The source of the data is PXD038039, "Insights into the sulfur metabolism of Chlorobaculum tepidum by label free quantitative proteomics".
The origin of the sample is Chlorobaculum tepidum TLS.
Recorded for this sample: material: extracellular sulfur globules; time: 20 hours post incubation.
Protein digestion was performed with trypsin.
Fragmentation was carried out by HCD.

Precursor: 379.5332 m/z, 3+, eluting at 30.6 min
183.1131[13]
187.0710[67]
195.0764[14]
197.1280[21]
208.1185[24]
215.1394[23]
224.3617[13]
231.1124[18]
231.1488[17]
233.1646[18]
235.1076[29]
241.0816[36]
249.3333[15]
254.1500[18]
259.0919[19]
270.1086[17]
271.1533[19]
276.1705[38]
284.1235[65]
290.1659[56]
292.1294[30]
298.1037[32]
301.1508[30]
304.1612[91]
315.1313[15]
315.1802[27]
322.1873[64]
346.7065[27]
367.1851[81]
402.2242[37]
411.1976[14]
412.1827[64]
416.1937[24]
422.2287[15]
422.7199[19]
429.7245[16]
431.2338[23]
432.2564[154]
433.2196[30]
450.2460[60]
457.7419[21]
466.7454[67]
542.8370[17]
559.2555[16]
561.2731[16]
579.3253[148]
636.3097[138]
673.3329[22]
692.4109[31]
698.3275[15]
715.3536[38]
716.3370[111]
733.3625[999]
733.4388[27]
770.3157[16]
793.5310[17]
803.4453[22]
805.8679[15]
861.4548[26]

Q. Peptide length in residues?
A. 10 residues long.

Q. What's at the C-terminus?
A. The residue is arginine (R).

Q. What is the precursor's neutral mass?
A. The calculation (m/z − 1.00728) × 3 returns 1135.578 Da.

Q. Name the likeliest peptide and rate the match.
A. {"AGFKPGEQFR": "firm, 99%"}

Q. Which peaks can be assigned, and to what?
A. {"internal GE": 187.07, "internal FK": 276.17, "internal PGE": 284.12, "internal GEQ": 315.13, "y2": 322.19, "y6++": 367.19, "internal PGEQ": 412.18, "y7-H2O++": 422.23, "y7-NH3++": 422.72, "y7++": 431.23, "y3-NH3": 433.22, "y3": 450.25, "y4-H2O": 561.27, "y5": 636.31, "y6-H2O": 715.35, "y6-NH3": 716.34, "y6": 733.36, "y7": 861.45}

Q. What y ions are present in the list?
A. y2, y3, y5, y6 and y7.

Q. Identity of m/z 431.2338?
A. The ion y7++ gives the peak at m/z 431.2338; it corresponds to the last 7 residues (KPGEQFR), charge 2+.